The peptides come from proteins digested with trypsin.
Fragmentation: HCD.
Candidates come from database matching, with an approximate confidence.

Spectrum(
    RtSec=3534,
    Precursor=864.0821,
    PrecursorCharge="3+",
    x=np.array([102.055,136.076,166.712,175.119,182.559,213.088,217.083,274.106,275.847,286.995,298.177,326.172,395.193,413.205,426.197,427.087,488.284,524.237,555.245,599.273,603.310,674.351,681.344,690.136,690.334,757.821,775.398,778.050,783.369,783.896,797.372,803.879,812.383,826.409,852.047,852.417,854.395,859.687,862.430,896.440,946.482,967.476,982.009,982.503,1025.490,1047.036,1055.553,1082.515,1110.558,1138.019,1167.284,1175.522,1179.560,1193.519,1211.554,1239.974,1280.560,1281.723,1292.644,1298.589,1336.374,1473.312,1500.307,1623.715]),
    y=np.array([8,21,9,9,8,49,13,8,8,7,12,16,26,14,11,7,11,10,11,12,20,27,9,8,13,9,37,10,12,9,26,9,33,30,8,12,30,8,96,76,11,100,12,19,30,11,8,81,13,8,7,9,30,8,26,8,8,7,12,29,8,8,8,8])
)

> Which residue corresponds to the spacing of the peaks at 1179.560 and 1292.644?
The separation is 113.084, consistent with leucine or isoleucine (L/I) at residue mass 113.084.

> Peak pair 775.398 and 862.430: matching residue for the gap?
Peak-to-peak difference 87.032; matches serine (S), residue mass 87.032.

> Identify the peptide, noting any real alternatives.
LPQEAEEVAPDLSEGYSTADELAR
Conf.: 99%

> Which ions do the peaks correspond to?
102.055	Imm-E
136.076	Imm-Y
175.119	y1
213.088	PD internal
217.083	SE internal
274.106	SEG internal
326.172	PDL internal
413.205	PDLS internal
426.197	PQEA internal
488.284	y4
555.245	PQEAE internal
599.273	PDLSEG internal
603.310	y5
674.351	y6
775.398	y7
797.372	b7
812.383	y15^2
862.430	y8
896.440	b8
967.476	b9
1025.490	y9
1082.515	y10
1179.560	b11
1211.554	y11
1292.644	b12
1298.589	y12

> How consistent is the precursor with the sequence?
Theoretical m/z = 864.0767, thus error = +6.3 ppm.

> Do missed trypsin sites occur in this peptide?
No.

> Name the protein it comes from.
Obscurin (OBSCN, Q5VST9), residues 4771 to 4794.

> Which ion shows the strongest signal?
For m/z 967.476, the assignment is b9: the first 9 residues (LPQEAEEVA), charge 1+.